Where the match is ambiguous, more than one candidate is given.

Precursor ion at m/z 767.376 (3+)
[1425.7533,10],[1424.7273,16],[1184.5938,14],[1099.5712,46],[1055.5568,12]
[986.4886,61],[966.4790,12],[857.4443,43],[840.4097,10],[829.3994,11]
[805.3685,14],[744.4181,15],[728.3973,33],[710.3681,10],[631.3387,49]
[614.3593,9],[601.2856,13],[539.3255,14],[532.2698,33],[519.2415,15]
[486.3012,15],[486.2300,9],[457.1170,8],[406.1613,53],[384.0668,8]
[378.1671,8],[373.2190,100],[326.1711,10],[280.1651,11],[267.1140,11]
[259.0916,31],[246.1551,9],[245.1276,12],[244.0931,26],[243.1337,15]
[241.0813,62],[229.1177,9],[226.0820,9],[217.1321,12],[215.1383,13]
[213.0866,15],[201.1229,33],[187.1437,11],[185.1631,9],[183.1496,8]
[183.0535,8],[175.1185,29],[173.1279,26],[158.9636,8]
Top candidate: [+42.0106]-SEFLNENPDILEENQLPTR
Assignment confidence: 99%
Molecular formula: C99H154N26O37
Monoisotopic mass: 2299.0968 Da
Share of listed intensity explained: 65%
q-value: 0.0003
Order taken from the database: S1-E2, N5-N7, P8-I10, P17-T18
Annotation:
- 175.12: y1
- 201.12: internal DI-28
- 213.09: internal PD
- 215.14: internal LE-28
- 226.08: internal NE-18
- 229.12: internal DI
- 241.08: b2-18
- 243.13: internal LE
- 244.09: internal NE
- 259.09: b2
- 326.17: internal PDI
- 373.22: y3
- 378.17: a3
- 406.16: b3
- 486.30: y4
- 519.24: b4
- 614.36: y5
- 728.40: y6
- 840.41: y7-17
- 857.44: y7
- 986.49: y8
- 1099.57: y9
- 1424.73: y12

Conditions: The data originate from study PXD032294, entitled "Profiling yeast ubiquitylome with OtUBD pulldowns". Species: Saccharomyces cerevisiae. Conditions of this sample: material: whole cell lysate, affinity pulldown eluate; medium: YPD; time: mid-exponential phase. Enzyme used for proteolysis: trypsin. Tandem mass spectra were obtained on Q Exactive.